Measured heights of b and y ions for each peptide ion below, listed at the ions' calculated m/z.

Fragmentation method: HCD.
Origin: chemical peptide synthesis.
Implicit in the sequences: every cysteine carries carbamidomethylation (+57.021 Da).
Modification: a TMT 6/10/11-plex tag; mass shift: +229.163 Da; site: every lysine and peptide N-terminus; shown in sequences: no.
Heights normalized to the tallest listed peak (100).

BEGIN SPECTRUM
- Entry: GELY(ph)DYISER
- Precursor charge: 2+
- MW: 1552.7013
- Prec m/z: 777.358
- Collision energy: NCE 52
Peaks
175.119 100 y1
287.192 36 b1
304.162 12 y2
391.194 15 y3
416.234 87 b2
504.278 5 y4
529.318 38 b3
667.341 17 y5
772.348 8 b4
887.375 20 b5
END SPECTRUM

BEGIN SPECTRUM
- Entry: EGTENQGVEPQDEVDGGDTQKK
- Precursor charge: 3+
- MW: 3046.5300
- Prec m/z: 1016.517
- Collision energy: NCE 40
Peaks
359.213 33 b1
367.270 5 y2 2+
376.276 41 y1
416.234 18 b2
431.300 3 y3 2+
481.824 35 y4 2+
517.282 39 b3
539.337 4 y5 2+
567.848 5 y6 2+
596.359 43 y7 2+
646.325 59 b4
653.872 7 y8 2+
703.406 5 y9 2+
733.534 21 y2
760.367 54 b5
767.927 6 y10 2+
825.441 3 y11 2+
861.592 9 y3
888.426 42 b6
937.997 8 y13 2+
945.448 100 b7
962.640 27 y4
1002.518 2 y14 2+
1044.516 43 b8
1077.667 5 y5
1134.688 6 y6
1173.558 45 b9
1191.710 34 y7
1306.737 20 y8
1405.805 6 y9
1513.697 3 b12
1534.848 4 y10
1649.875 5 y11
1856.835 2 b15
1874.986 5 y13
END SPECTRUM

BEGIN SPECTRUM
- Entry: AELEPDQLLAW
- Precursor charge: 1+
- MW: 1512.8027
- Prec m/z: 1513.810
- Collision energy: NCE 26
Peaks
301.207 3 b1
430.250 9 b2
543.334 10 b3
672.377 70 b4
769.429 2 b5
842.441 15 y7
884.456 52 b6
971.483 1 y8
1012.515 30 b7
1084.567 1 y9
1125.599 56 b8
1213.610 1 y10
1238.683 77 b9
1309.720 100 b10
END SPECTRUM

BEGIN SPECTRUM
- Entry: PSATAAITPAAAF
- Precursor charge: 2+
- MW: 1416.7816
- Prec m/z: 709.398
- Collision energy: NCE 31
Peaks
166.086 12 y1
237.123 8 y2
308.160 3 y3
414.255 1 b2
476.250 30 y5
485.292 3 b3
577.298 4 y6
586.340 4 b4
657.377 16 b5
728.414 50 b6
841.498 59 b7
942.546 100 b8
1110.636 6 b10
1181.673 3 b11
END SPECTRUM

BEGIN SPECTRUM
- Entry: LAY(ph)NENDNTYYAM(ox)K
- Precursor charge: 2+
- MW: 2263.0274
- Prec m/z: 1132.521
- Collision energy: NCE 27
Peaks
343.254 81 b1
376.276 75 y1
414.291 42 b2
523.311 41 y2
594.348 49 y3
657.321 26 b3
757.412 35 y4
771.364 18 b4
900.407 33 b5
920.475 18 y5
1014.450 22 b6
1021.523 15 y6
1129.476 100 b7
1135.566 61 y7
1243.519 15 b8
1250.592 8 y8
1344.567 10 b9
1364.635 12 y9
1507.630 7 b10
1607.721 8 y11
1670.694 13 b11
1741.731 12 b12
END SPECTRUM

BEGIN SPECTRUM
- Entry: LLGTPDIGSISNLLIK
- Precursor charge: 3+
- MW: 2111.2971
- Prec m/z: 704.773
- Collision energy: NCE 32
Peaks
343.254 4 b1
358.268 1 y4 2+
376.276 73 y1
456.338 3 b2
489.360 100 y2
513.360 3 b3
602.444 82 y3
614.407 39 b4
715.528 16 y4
826.487 47 b6
829.571 19 y5
916.603 29 y6
939.571 27 b7
996.593 16 b8
1029.687 2 y7
1083.625 25 b9
1116.719 1 y8
1173.740 3 y9
1196.709 9 b10
1283.741 4 b11
1397.784 4 b12
END SPECTRUM

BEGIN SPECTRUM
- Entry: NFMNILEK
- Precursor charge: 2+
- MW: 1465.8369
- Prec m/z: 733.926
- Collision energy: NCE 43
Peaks
344.213 82 b1
376.276 100 y1
491.282 50 b2
505.318 36 y2
618.402 38 y3
622.322 36 b3
731.486 10 y4
736.365 91 b4
845.529 12 y5
849.449 28 b5
962.533 8 b6
976.570 11 y6
1091.576 7 b7
END SPECTRUM

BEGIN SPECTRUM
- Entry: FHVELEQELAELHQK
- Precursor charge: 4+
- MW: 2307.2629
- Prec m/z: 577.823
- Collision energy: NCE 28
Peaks
257.652 19 b2 2+
307.187 27 b3 2+
321.200 23 y3 2+
371.708 100 b4 2+
376.276 23 y1
377.239 4 b1
377.742 19 y4 2+
428.250 46 b5 2+
442.264 15 y5 2+
477.782 27 y6 2+
492.771 46 b6 2+
504.334 35 y2
514.298 58 b2
534.324 35 y7 2+
556.801 23 b7 2+
598.845 38 y8 2+
602.319 8 b13 3+
613.366 15 b3
621.322 35 b8 2+
641.393 23 y3
662.875 46 y9 2+
677.864 15 b9 2+
713.382 8 b10 2+
727.396 42 y10 2+
742.409 19 b4
754.477 4 y4
777.904 15 b11 2+
783.938 42 y11 2+
848.459 23 y12 2+
855.493 8 b5
883.520 4 y5
954.557 4 y6
984.535 8 b6
END SPECTRUM

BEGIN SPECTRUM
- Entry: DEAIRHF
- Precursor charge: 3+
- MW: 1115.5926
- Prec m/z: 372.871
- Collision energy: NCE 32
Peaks
166.086 38 y1
286.669 3 y4 2+
303.145 19 y2
345.197 66 b1
407.735 100 b5 2+
459.246 43 y3
474.240 91 b2
476.264 20 b6 2+
545.277 65 b3
572.330 32 y4
643.367 13 y5
658.361 29 b4
814.462 15 b5
END SPECTRUM

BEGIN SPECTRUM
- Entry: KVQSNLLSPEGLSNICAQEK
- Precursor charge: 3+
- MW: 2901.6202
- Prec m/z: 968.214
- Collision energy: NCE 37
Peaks
294.218 1 b1 2+
343.752 2 b2 2+
376.276 33 y1
407.781 8 b3 2+
451.297 8 b4 2+
505.318 23 y2
508.319 95 b5 2+
564.861 100 b6 2+
587.428 12 b1
621.403 59 b7 2+
633.377 21 y3
664.919 48 b8 2+
686.497 7 b2
704.414 29 y4
777.966 9 b10 2+
787.906 3 y12 2+
806.477 11 b11 2+
814.555 6 b3
863.019 4 b12 2+
864.445 45 y5
901.587 3 b4
906.535 3 b13 2+
963.557 2 b14 2+
977.529 10 y6
1015.630 15 b5
1091.572 9 y7
1128.714 14 b6
1178.604 13 y8
1241.798 14 b7
1291.688 2 y9
1328.830 11 b8
1348.709 5 y10
1477.752 1 y11
1574.805 6 y12
1661.837 2 y13
END SPECTRUM